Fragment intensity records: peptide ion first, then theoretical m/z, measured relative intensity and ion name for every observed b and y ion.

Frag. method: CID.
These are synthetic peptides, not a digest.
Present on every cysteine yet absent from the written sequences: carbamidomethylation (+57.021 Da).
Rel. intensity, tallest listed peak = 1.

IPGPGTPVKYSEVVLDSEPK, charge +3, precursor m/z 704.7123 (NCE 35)
211.144(0.014)(b2) 244.166(0.274)(y2) 268.166(0.027)(b3) 373.208(0.041)(y3) 394.213(0.041)(y7(2+))
422.240(0.014)(b5) 443.748(0.014)(y8(2+)) 460.240(0.480)(y4) 505.787(0.206)(b10(2+)) 508.269(0.082)(y9(2+))
523.287(0.137)(b6) 549.303(0.068)(b11(2+)) 575.267(0.480)(y5) 613.824(0.151)(b12(2+)) 620.340(0.041)(b7)
633.317(0.110)(y11(2+)) 663.359(0.370)(b13(2+)) 688.351(0.822)(y6) 697.364(0.068)(y12(2+)) 712.893(0.206)(b14(2+))
719.409(0.342)(b8) 746.898(0.027)(y13(2+)) 769.435(0.178)(b15(2+)) 787.420(0.822)(y7) 795.425(0.233)(y14(2+))
826.948(0.575)(b16(2+)) 845.949(0.055)(y15(2+)) 847.504(0.233)(b9) 870.464(0.137)(b17(2+)) 874.459(0.055)(y16(2+))
886.488(0.425)(y8) 922.986(0.137)(y17(2+)) 934.986(0.781)(b18(2+)) 951.496(1.000)(y18(2+)) 983.512(0.027)(b19(2+))
1000.023(0.370)(y19(2+)) 1010.567(0.041)(b10) 1015.531(0.206)(y9) 1102.563(0.247)(y10) 1226.642(0.027)(b12)
1265.626(0.110)(y11) 1325.710(0.014)(b13)

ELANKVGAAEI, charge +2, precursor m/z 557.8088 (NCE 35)
243.134(0.571)(b2) 261.145(0.179)(y2) 314.171(0.107)(b3) 328.192(0.071)(b6(2+)) 332.182(0.250)(y3)
356.703(0.179)(b7(2+)) 392.222(0.036)(b8(2+)) 401.227(0.107)(y8(2+)) 403.219(0.179)(y4) 428.214(0.250)(b4)
436.745(0.214)(y9(2+)) 460.240(0.500)(y5) 492.261(1.000)(b10(2+)) 493.287(0.250)(y10(2+)) 655.377(0.107)(b6)
687.404(0.179)(y7) 783.436(0.107)(b8) 801.446(0.286)(y8) 854.473(0.322)(b9) 872.484(0.357)(y9)
983.516(0.071)(b10)

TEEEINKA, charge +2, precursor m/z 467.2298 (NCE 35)
218.150(0.040)(y2) 231.098(0.480)(b2) 332.193(0.150)(y3) 360.140(0.080)(b3) 416.706(0.040)(y7(2+))
422.706(0.460)(b7(2+)) 445.277(0.190)(y4) 489.183(0.120)(b4) 574.320(0.220)(y5) 602.267(0.140)(b5)
703.362(1.000)(y6) 716.310(0.110)(b6) 832.405(0.020)(y7) 844.405(0.020)(b7)

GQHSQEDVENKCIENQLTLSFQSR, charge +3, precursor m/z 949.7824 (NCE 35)
323.146(0.080)(b3) 390.210(0.080)(y3) 391.657(0.040)(b7(2+)) 410.178(0.080)(b4) 441.191(0.040)(b8(2+))
476.267(0.060)(y8(2+)) 505.712(0.040)(b9(2+)) 537.278(0.280)(y4) 538.237(0.180)(b5) 562.734(0.060)(b10(2+))
597.317(0.040)(y10(2+)) 624.310(0.760)(y5) 626.781(0.080)(b11(2+)) 661.839(0.040)(y11(2+)) 667.279(0.220)(b6)
706.797(0.160)(b12(2+)) 718.381(0.120)(y12(2+)) 737.394(0.500)(y6) 763.339(0.320)(b13(2+)) 782.306(0.220)(b7)
798.396(0.120)(y13(2+)) 827.860(0.460)(b14(2+)) 838.442(1.000)(y7) 862.443(0.180)(y14(2+)) 881.375(0.200)(b8)
919.465(0.460)(y15(2+)) 983.986(0.200)(y16(2+)) 1005.453(0.640)(b17(2+)) 1010.417(0.320)(b9) 1033.520(0.480)(y17(2+))
1055.977(0.480)(b18(2+)) 1079.584(0.300)(y9) 1091.034(0.260)(y18(2+)) 1112.519(0.640)(b19(2+)) 1124.460(0.180)(b10)
1155.555(0.220)(y19(2+)) 1156.035(0.340)(b20(2+)) 1193.627(0.360)(y10) 1219.584(0.120)(y20(2+)) 1229.569(0.180)(b21(2+))
1252.555(0.160)(b11) 1263.100(0.760)(y21(2+)) 1293.598(0.160)(b22(2+)) 1322.670(0.480)(y11) 1331.630(0.200)(y22(2+))
1337.114(0.120)(b23(2+)) 1435.754(0.100)(y12) 1525.670(0.040)(b13) 1595.785(0.120)(y13) 1654.713(0.020)(b14)

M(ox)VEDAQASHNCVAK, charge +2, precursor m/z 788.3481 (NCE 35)
376.154(0.182)(b3) 477.249(0.182)(y4) 491.181(0.364)(b4) 543.261(0.273)(y10(2+)) 562.218(0.182)(b5)
591.292(0.455)(y5) 600.775(0.273)(y11(2+)) 630.243(0.182)(b11(2+)) 665.296(0.636)(y12(2+)) 690.276(0.182)(b6)
714.830(0.182)(y13(2+)) 728.351(0.545)(y6) 761.313(0.364)(b7) 815.383(1.000)(y7) 886.420(1.000)(y8)
985.404(0.182)(b9) 1014.479(0.455)(y9) 1085.516(0.636)(y10) 1099.447(0.091)(b10) 1200.543(0.455)(y11)
1329.585(0.273)(y12) 1358.546(0.273)(b12) 1429.583(0.273)(b13)

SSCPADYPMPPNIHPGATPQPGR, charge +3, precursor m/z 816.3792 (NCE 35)
335.102(0.030)(b3) 363.698(0.010)(y7(2+)) 440.735(0.020)(y9(2+)) 503.192(0.030)(b5) 509.265(0.020)(y10(2+))
554.305(0.030)(y5) 618.219(0.090)(b6) 622.828(0.010)(y12(2+)) 655.352(0.020)(y6) 671.355(0.020)(y13(2+))
719.881(0.640)(y14(2+)) 726.389(0.020)(y7) 781.282(0.290)(b7) 784.337(0.110)(b14(2+)) 785.401(0.140)(y15(2+))
833.928(1.000)(y16(2+)) 878.335(0.080)(b8) 880.464(0.070)(y9) 915.459(0.490)(y17(2+)) 947.417(0.030)(b18(2+))
972.973(0.180)(y18(2+)) 1008.491(0.040)(y19(2+)) 1009.375(0.100)(b9) 1017.522(0.020)(y10) 1057.018(0.320)(y20(2+))
1059.972(0.010)(b20(2+)) 1130.607(0.010)(y11) 1341.702(0.010)(y13)

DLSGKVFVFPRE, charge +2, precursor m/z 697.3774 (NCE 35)
229.118(0.020)(b2) 300.671(0.010)(b6(2+)) 304.162(0.040)(y2) 316.150(0.030)(b3) 373.172(0.040)(b4)
397.713(0.020)(y6(2+)) 401.214(0.200)(y3) 423.740(0.010)(b8(2+)) 447.248(0.010)(y7(2+)) 497.274(0.030)(b9(2+))
501.267(0.130)(b5) 511.295(0.090)(y8(2+)) 539.806(0.150)(y9(2+)) 548.283(0.590)(y4) 583.322(0.320)(y10(2+))
600.335(0.330)(b6) 623.851(0.130)(b11(2+)) 639.864(0.530)(y11(2+)) 647.351(0.340)(y5) 747.404(0.150)(b7)
794.420(1.000)(y6) 846.472(0.430)(b8) 893.488(0.790)(y7) 993.540(0.150)(b9) 1021.583(0.060)(y8)
1078.604(0.100)(y9) 1090.593(0.020)(b10) 1165.636(0.090)(y10)